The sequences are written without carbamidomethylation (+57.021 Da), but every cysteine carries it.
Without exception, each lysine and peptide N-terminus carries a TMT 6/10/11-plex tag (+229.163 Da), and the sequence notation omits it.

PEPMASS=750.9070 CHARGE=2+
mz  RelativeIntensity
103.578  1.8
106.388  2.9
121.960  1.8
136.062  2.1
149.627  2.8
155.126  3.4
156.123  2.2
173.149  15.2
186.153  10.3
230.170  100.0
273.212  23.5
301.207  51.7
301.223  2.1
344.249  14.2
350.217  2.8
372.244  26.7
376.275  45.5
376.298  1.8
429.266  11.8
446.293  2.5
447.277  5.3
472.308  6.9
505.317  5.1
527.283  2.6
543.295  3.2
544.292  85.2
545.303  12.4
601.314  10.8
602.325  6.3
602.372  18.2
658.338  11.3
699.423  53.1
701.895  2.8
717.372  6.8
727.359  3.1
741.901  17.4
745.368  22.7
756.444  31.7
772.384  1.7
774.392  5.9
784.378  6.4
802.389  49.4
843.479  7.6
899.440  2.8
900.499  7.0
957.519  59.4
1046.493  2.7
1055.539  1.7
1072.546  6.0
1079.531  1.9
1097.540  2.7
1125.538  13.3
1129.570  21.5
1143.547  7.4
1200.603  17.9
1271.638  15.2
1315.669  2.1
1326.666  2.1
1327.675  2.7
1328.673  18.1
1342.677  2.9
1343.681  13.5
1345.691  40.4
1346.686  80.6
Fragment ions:
mz,ion
376.275,y1 +K
505.317,y2 +E
602.372,y3 +P
699.423,y4 +P
756.444,y5 +G
843.479,y6 +S
900.499,y7 +G
957.519,y8 +G
1072.546,y9 +D
1129.570,y10 +G
1200.603,y11 +A
301.207,b1 +A
372.244,b2 +A
429.266,b3 +G
544.292,b4 +D
601.314,b5 +G
658.338,b6 +G
745.368,b7 +S
802.389,b8 +G
899.440,b9 +P
1125.538,b11 +PE
727.359,b7-H2O
784.378,b8-H2O
273.212,a1
344.249,a2
717.372,a7
774.392,a8
1097.540,a11
741.901,precursor-H2O 2+
230.170,intact tag
Proposed peptides:
* AAGDGGSGPPEK 99%
Molecular formula: C58[13C]8H107N15[15N]2O22; Theoretical neutral mass: 1499.7986 Da; Matched intensity: 72%; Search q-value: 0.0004; Source protein: E3 ubiquitin-protein ligase BRE1B (Rnf40, Q8CJB9); Residues: 9-20; Protein's organism: Rattus norvegicus

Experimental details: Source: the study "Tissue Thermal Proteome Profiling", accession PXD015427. In terms of species, the sample is from Rattus norvegicus. Enzyme used for proteolysis: trypsin. Fragmentation was carried out by HCD, with Q Exactive as the instrument.